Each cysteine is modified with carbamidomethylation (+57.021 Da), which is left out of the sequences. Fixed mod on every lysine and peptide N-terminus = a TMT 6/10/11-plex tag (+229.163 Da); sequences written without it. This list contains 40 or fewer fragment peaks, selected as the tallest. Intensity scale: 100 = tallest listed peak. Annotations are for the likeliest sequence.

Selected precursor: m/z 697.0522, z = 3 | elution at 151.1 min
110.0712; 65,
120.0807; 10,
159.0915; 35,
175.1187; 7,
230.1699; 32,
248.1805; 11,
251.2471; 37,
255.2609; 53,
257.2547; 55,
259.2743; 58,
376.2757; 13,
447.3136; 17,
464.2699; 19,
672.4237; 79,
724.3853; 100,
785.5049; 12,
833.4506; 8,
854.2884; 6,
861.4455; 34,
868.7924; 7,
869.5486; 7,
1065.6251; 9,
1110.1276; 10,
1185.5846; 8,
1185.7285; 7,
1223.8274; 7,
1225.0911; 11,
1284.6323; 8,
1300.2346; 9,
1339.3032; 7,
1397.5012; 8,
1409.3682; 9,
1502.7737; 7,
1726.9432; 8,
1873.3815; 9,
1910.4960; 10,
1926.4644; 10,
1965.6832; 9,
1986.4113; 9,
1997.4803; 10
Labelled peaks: 376.2757 = y1 +K, 447.3136 = y2 +A, 672.4237 = y4 +PQ, 785.5049 = y5 +L, 464.2699 = b2 +AY, 724.3853 = b4 +PY, 861.4455 = b5 +H, 833.4506 = a5, 110.0712 = imm(H), 159.0915 = imm(W), 230.1699 = tag ion
Peptide: AYPYHWAWLPQAK
Estimated probability: 99%
Modified residues: only the fixed ones
Formula: C98[13C]8H147N21[15N]2O21
Precursor mass error: -0.2 ppm
Bonds covered: 7 of 12
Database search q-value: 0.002
Organism: Mytilus galloprovincialis
Order taken from the database: A1-Y2, P3-Y4, W6-W8, P10-Q11

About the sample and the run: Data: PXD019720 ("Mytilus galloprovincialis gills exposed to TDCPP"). Species: Mytilus galloprovincialis. Conditions of this sample: run type: fraction series; material: gills; mixed conditions: control, solvent control (acetone) and TDCPP 10 µg/L at 7 and 28 days; extract: high pH reversed-phase peptide fraction; fraction: fraction 8. Proteolysis was carried out with trypsin. Mass spectrometer used: LTQ Orbitrap Elite.